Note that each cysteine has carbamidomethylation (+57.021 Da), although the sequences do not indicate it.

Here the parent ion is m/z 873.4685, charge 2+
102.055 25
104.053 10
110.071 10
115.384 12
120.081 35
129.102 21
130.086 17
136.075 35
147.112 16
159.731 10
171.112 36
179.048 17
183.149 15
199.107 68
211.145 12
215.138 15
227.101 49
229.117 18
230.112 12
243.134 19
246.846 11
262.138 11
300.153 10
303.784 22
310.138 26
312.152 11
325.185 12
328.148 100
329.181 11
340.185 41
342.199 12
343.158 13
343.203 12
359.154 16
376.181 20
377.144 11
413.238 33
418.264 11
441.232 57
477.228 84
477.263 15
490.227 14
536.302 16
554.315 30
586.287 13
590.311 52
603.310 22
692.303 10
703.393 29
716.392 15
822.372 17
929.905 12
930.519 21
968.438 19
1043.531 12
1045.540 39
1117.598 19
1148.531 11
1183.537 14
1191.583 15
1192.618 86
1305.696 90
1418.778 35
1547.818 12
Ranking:
#1 TPEILFDNIIITNDK: 99%
Modifications: none | Formula: C79H128N18O26 | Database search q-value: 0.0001 | Termini: one end was not made by the enzyme | Residues whose order the peaks leave open: T1-P2, N8-I9
Marked peaks: {"b3": 328.148, "y11": 1305.696, "y10": 1192.618, "y4": 477.228, "b2": 199.107, "b4": 441.232, "y5": 590.311, "PE internal": 227.101, "PEI internal": 340.185, "y9": 1045.540, "a2": 171.112, "F immonium": 120.081, "y12": 1418.778, "a4": 413.238, "b5": 554.315, "y6": 703.393, "b3-18": 310.138, "E immonium": 102.055, "y1-18": 129.102, "y8": 930.519, "y3": 376.181, "EI internal": 243.134, "y1-17": 130.086, "y1": 147.112, "y3-17": 359.154, "b5-18": 536.302, "IT internal": 215.138, "LFDN internal": 490.227, "DNI internal": 343.158, "y13": 1547.818, "b9": 1043.531, "ITN internal": 329.181, "FDN internal": 377.144, "y2": 262.138, "a3": 300.153}

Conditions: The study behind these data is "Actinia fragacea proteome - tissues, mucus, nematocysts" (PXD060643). Organism: Actinia fragacea. Experimental condition: extract: SDT buffer protein extract, trypsin digest. Proteolysis: trypsin. Data were collected with HCD fragmentation on Q Exactive HF.